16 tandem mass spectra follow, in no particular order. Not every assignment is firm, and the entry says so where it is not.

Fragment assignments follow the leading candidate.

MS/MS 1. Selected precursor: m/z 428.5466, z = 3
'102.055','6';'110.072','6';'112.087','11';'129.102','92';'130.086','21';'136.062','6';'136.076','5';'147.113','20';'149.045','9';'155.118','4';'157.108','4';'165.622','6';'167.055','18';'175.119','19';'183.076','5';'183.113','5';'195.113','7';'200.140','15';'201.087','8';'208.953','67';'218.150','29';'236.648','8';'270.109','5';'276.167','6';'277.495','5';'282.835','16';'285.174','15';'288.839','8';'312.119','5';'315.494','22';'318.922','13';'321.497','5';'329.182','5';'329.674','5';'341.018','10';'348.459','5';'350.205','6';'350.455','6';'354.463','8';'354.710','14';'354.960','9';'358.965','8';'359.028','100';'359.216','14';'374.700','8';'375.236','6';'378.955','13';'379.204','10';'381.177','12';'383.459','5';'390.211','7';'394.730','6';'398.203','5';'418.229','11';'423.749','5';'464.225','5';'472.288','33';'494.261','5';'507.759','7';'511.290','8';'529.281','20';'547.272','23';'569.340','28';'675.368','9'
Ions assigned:
147.11,y1+ +K
218.15,y2+ +A
418.23,y4+ +AE
547.27,y5+ +E
675.37,y6+ +K
394.73,y7++ +I
200.14,b2+ +KA
129.10,y1-H2O+
130.09,y1-NH3+
329.18,y3-H2O+
329.67,y6-NH3++
183.11,b2-NH3+
398.20,b4-H3PO4+
511.29,b5-H3PO4+
102.06,imm(E)
Peptide candidates:
- KAS(ph)EIKEAEAK [very high]

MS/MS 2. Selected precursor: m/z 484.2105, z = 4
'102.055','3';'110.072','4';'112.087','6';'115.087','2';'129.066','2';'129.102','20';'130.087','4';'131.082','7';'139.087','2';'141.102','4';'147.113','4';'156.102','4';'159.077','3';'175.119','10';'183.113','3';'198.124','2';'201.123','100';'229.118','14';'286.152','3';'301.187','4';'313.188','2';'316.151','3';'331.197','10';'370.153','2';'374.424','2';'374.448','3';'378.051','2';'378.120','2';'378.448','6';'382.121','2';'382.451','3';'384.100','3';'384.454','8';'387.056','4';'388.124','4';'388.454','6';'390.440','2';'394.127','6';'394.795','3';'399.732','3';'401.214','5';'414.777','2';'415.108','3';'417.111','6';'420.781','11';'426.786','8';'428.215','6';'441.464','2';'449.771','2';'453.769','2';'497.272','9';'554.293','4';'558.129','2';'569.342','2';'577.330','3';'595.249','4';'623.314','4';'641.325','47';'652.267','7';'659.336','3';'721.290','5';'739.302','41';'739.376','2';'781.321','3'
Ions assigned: nothing assigned
Peptide candidates: unidentified

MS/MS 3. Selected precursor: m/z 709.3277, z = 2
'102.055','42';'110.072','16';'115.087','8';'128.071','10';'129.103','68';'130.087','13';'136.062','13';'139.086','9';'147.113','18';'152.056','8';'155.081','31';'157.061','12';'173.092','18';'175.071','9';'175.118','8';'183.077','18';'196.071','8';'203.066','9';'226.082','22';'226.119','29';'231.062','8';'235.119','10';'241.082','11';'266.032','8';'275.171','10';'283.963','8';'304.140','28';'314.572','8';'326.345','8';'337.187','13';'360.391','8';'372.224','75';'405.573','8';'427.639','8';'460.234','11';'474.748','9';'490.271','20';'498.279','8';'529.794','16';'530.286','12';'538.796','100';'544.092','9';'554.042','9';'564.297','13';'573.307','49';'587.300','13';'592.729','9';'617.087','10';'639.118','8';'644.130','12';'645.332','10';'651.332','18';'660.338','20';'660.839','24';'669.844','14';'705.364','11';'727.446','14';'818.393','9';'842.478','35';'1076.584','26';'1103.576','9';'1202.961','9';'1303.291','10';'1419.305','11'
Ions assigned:
147.11,y1+ +K
275.17,y2+ +Q
372.22,y3+ +P
727.45,y6+ +KNL
842.48,y7+ +D
490.27,y8++ +H
1076.58,y9+ +P
538.80,y9++
175.07,b2+ +SS
129.10,y1-H2O+
130.09,y1-NH3+
529.79,y9-H2O++
530.29,y9-NH3++
573.31,y10-H3PO4++
157.06,b2-H2O+
660.34,p-H3PO4++
226.12,int(PQ)
235.12,int(PH)
705.36,int(PHDKNL)
110.07,imm(H)
660.84,p-H3PO4++ iso1
Peptide candidates:
- SSS(ph)PHDKNLPQK [high]

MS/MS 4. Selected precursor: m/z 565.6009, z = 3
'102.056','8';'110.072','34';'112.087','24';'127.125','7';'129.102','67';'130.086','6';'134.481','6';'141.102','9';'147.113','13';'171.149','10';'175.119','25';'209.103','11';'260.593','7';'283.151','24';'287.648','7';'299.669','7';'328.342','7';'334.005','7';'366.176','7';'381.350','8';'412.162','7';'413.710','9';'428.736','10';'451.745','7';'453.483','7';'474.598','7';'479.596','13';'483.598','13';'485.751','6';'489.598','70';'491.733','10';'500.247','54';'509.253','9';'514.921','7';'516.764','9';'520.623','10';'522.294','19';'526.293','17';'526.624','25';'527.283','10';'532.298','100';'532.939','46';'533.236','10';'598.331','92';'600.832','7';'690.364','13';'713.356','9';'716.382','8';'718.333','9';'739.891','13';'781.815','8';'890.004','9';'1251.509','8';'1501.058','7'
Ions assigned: nothing assigned
Peptide candidates: no peptide assigned

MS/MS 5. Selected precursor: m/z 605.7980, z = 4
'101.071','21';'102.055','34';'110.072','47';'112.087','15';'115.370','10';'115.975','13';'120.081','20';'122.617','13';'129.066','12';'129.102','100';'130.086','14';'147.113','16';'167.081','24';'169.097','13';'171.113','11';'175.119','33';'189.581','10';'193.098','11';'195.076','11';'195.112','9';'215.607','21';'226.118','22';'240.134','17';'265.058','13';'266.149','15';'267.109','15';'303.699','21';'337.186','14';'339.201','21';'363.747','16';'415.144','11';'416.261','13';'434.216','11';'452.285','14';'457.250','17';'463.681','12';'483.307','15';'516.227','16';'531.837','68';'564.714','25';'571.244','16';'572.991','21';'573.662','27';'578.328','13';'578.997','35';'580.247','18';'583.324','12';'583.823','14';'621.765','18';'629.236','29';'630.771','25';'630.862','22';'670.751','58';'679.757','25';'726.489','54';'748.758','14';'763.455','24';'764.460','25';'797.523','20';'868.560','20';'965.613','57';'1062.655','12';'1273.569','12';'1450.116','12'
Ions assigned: nothing assigned
Peptide candidates: unidentified

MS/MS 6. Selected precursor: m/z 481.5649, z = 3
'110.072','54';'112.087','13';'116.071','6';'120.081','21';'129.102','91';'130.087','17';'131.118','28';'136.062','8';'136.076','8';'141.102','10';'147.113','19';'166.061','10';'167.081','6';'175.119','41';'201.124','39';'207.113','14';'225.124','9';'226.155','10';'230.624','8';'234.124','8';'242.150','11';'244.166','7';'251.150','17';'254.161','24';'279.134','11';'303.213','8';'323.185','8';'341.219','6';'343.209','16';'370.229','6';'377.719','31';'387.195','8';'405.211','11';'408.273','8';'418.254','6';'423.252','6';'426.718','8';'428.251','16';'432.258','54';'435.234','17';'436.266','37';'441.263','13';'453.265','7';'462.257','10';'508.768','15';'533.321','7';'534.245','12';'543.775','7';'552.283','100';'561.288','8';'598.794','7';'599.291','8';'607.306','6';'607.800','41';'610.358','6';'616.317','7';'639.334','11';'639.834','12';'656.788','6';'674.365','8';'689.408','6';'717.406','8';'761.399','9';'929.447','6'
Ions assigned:
175.12,y1+ +R
303.21,y2+ +K
343.21,y5++ +PER
242.15,b2+ +LQ
377.72,y6-H3PO4++
435.23,y7-H3PO4++
508.77,y8-H3PO4++
552.28,y9-H3PO4++
616.32,y10-H3PO4++
656.79,y10-NH3++
225.12,b2-NH3+
112.09,imm(R-NH3)
120.08,imm(F)
Peptide candidates:
- LQSFDS(ph)PERKR [very high]

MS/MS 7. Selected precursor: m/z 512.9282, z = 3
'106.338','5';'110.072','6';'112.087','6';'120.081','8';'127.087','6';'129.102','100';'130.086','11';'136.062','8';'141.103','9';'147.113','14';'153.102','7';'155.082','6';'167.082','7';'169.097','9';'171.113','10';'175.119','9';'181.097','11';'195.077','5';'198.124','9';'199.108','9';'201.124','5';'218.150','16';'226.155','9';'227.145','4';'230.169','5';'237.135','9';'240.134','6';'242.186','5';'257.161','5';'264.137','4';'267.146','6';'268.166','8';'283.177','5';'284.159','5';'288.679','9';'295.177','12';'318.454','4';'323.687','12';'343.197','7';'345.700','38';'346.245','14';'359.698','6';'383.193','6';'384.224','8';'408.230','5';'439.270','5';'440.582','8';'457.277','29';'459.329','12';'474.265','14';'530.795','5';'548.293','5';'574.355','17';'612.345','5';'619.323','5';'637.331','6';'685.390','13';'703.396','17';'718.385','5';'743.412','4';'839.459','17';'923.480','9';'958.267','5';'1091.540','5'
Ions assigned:
147.11,y1+ +K
218.15,y2+ +A
346.25,y3+ +K
459.33,y4+ +I
230.17,y4++
574.36,y5+ +D
703.40,y6+ +E
199.11,b2+ +TP
384.22,b4+ +KG
129.10,y1-H2O+
130.09,y1-NH3+
201.12,y2-NH3+
685.39,y6-H2O+
343.20,y6-H2O++
181.10,b2-H2O+
637.33,b7-H3PO4+
171.11,a2+
283.18,int(PKG)
Peptide candidates:
- TPKGPS(ph)SVEDIKAK [low]
- TPKGPSS(ph)VEDIKAK [low]
- T(ph)PKGPSSVEDIKAK [very low]

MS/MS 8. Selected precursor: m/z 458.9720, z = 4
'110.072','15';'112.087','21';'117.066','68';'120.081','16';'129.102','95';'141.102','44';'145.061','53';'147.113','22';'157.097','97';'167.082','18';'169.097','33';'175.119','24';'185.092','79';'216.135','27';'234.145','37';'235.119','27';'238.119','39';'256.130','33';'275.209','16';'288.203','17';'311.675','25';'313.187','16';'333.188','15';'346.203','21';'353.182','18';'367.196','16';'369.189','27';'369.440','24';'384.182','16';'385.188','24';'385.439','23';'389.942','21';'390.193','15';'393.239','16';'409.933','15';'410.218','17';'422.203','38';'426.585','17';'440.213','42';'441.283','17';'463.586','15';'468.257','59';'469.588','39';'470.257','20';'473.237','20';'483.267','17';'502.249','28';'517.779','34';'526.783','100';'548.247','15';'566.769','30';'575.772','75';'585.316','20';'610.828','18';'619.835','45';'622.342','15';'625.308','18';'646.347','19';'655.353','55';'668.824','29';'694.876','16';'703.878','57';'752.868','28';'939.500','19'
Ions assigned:
147.11,y1+ +K
234.15,y2+ +S
468.26,y4+ +PH
575.77,y10++
384.18,y10+++
625.31,y11++ +V
668.82,y12++ +S
752.87,y14++ +PA
502.25,y14+++
145.06,b2+ +GS
129.10,y1-H2O+
216.14,y2-H2O+
333.19,y6-H3PO4++
483.27,y9-H3PO4++
526.78,y10-H3PO4++
566.77,y10-H2O++
619.84,y12-H3PO4++
655.35,y13-H3PO4++
703.88,y14-H3PO4++
117.07,a2+
141.10,int(PA-CO)
157.10,int(SP-CO)
167.08,int(SP-H2O)
169.10,int(PA)
185.09,int(SP)
235.12,int(PH)
238.12,int(SPA-H2O)
256.13,int(SPA)
353.18,int(PSPA)
440.21,int(PSPAS)
110.07,imm(H)
112.09,imm(R-NH3)
Peptide candidates:
- GSPSPASVSSGRKS(ph)PHSK [moderate]
- GSPSPASVSS(ph)GRKSPHSK [very low]

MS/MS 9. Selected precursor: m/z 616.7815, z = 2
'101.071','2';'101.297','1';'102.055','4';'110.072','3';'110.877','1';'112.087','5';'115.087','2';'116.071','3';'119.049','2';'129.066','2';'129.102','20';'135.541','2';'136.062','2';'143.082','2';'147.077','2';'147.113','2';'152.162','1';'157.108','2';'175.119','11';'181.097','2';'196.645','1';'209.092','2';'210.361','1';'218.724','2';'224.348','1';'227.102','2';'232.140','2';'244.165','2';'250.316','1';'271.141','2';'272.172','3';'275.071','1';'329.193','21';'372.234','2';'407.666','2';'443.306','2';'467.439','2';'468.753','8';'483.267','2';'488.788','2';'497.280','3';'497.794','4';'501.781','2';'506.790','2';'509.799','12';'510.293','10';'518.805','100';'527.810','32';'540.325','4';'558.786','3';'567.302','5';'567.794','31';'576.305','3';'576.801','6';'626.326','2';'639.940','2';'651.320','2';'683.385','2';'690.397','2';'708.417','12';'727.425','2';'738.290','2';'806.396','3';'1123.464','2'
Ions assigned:
175.12,y1+ +R
232.14,y2+ +G
329.19,y3+ +P
372.23,b3+ +KSR
157.11,y1-H2O+
497.28,y5-H3PO4+
540.33,b5-H3PO4+
806.40,b7-H3PO4+
567.79,p-H3PO4++
112.09,imm(R-NH3)
Peptide candidates:
- KSRVS(ph)VS(ph)PGR [low]
- KS(ph)RVSVS(ph)PGR [low]

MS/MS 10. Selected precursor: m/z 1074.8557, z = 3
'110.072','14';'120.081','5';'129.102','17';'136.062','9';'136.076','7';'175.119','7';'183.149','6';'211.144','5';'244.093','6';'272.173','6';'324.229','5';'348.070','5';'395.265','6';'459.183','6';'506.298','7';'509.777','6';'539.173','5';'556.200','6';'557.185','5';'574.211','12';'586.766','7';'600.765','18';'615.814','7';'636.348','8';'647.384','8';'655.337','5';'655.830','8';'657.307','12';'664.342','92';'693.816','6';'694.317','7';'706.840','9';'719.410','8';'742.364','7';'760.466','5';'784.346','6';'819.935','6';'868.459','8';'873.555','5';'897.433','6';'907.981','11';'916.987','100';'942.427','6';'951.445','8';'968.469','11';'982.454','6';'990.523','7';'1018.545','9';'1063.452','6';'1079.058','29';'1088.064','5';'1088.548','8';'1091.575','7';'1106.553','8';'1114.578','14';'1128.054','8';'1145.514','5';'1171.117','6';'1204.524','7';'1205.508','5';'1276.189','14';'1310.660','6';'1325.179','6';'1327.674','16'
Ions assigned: nothing assigned
Peptide candidates: unidentified

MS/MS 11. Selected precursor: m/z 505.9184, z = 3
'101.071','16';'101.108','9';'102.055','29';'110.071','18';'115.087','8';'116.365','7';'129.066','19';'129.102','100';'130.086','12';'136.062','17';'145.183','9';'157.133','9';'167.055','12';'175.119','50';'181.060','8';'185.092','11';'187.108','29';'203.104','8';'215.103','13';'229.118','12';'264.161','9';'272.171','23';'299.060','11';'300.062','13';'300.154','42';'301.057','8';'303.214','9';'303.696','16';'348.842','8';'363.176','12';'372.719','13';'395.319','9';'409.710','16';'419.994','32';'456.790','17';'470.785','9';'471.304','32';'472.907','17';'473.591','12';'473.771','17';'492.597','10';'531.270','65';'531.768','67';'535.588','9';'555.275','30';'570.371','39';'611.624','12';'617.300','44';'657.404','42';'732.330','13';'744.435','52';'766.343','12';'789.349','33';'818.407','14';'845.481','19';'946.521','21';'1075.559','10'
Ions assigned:
175.12,y1+ +R
303.21,y2+ +K
471.30,y4-H3PO4+
570.37,y5-H3PO4+
657.40,y6-H3PO4+
744.44,y7-H3PO4+
372.72,y7-H3PO4++
845.48,y8-H3PO4+
946.52,y9-H3PO4+
473.77,y9-H3PO4++
1075.56,y10-H3PO4+
555.28,b5-H2O+
101.11,a1+
102.06,imm(E)
Peptide candidates:
- KDVETTSSVS(ph)VKR [very high]

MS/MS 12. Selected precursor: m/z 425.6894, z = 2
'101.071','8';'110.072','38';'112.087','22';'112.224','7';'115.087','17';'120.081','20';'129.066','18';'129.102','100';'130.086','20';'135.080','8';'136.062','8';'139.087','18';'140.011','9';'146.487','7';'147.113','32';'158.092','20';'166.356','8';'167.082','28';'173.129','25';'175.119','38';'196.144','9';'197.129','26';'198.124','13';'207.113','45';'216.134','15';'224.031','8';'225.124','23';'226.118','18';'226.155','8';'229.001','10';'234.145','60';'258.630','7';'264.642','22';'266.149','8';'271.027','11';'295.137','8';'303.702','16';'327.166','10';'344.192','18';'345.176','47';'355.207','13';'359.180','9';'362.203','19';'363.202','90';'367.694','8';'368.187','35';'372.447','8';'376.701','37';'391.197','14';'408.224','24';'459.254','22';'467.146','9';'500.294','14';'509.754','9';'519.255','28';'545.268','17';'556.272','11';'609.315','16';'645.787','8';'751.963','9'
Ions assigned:
147.11,y1+ +K
234.15,y2+ +S
129.10,y1-H2O+
130.09,y1-NH3+
216.13,y2-H2O+
363.20,y3-H2O+
226.12,y4-NH3++
198.12,b2-H3PO4+
519.26,b5-H3PO4+
376.70,p-H3PO4++
120.08,imm(F)
Peptide candidates:
- KS(ph)SSFSK [moderate]
- KSS(ph)SFSK [very low]
- KSSS(ph)FSK [very low]

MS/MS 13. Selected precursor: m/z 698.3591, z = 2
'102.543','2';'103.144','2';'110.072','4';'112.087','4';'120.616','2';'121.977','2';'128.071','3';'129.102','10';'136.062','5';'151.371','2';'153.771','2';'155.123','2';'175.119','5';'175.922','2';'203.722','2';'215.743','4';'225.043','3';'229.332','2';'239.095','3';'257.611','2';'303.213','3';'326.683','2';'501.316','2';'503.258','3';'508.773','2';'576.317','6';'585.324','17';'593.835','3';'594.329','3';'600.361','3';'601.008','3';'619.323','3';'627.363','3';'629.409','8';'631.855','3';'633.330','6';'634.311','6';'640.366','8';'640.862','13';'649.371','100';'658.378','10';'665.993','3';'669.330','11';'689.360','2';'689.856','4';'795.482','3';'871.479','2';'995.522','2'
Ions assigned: nothing assigned
Peptide candidates: no confident match

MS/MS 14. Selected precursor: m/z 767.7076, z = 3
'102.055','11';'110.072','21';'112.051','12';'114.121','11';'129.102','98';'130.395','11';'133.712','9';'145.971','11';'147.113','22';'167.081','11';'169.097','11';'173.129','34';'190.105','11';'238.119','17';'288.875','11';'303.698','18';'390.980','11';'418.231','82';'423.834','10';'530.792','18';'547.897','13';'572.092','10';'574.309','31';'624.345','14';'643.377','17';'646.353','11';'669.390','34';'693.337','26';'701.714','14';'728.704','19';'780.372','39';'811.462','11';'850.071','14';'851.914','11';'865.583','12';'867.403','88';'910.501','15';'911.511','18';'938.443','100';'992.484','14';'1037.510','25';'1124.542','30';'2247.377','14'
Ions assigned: nothing assigned
Peptide candidates: no peptide assigned

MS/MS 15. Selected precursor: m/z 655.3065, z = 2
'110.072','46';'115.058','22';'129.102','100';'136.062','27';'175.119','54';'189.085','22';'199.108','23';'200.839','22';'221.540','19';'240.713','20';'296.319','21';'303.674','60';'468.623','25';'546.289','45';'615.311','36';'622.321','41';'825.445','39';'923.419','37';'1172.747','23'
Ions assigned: nothing assigned
Peptide candidates: no confident match

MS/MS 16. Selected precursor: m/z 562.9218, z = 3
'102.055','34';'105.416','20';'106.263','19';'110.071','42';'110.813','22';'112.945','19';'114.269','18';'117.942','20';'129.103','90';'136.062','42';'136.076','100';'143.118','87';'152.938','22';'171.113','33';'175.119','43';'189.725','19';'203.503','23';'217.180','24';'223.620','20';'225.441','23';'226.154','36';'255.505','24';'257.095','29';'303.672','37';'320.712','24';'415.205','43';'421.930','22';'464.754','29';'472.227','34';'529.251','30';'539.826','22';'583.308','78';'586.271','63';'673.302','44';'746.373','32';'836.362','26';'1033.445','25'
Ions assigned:
175.12,y1+ +R
257.10,y5++
171.11,b2+ +AV
673.30,b15++
415.21,y5-H3PO4+
472.23,y6-H3PO4+
529.25,y7-H3PO4+
586.27,y8-H3PO4+
836.36,y10-H3PO4+
143.12,a2+
226.15,int(PK)
583.31,int(PKEDI)
746.37,int(PKEDIY)
102.06,imm(E)
136.08,imm(Y)
Peptide candidates:
- AVPKEDIYSGGGGGGS(ph)R [very high]

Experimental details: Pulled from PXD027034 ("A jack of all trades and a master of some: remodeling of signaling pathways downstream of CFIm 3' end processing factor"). Origin (species): Homo sapiens. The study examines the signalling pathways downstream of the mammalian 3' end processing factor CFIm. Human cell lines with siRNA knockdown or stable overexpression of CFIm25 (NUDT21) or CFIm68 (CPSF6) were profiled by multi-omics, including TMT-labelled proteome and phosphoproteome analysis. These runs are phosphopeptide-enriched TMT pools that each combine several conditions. The instrument in this experiment was Q Exactive HF.